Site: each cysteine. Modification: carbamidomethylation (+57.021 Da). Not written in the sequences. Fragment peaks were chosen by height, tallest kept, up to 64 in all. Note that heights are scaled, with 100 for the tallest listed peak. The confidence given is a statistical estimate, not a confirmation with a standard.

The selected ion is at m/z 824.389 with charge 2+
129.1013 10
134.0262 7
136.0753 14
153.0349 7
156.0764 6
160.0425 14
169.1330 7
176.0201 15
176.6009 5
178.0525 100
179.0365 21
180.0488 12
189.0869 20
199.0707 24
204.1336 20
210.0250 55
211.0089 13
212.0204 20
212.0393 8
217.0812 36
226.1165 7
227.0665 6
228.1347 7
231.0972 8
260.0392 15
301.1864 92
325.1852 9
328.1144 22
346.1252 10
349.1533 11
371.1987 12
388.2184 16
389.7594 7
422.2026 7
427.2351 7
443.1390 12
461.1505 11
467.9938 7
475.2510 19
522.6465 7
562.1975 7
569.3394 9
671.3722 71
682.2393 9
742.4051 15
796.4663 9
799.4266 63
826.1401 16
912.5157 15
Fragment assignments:
204.1336  y2 +GK
301.1864  y3 +P
388.2184  y4 +S
475.2510  y5 +S
671.3722  y7 +PV
742.4051  y8 +A
799.4266  y9 +G
912.5157  y10 +L
217.0812  b2 +DT
346.1252  b3 +E
461.1505  b4 +D
562.1975  b5 +T
129.1013  y1-H2O
199.0707  b2-H2O
328.1144  b3-H2O
443.1390  b4-H2O
189.0869  a2
226.1165  GAP internal
231.0972  TE internal
325.1852  GAPV internal
Sequence: DTEDTSSLGAPVSSPGK, probability 99%
Share of listed intensity explained: 53%
Protein: Solute carrier family 52, riboflavin transporter, member 3 (Slc52a3, Q9D6X5)
Residues whose order the peaks leave open: D1-T2, P11-V12, G16-K17

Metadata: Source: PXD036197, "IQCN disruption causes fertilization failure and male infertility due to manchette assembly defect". Species of origin: Mus musculus. Sample details: strain: C57BL/6J; material: testis; time: 8 weeks of age; extract: calmodulin immunoprecipitation eluate. Enzymatic digestion was performed using trypsin. The mass spectrometer used for acquisition was Q Exactive HF. Fragments with a clear isotope pattern were recalculated as singly charged ions.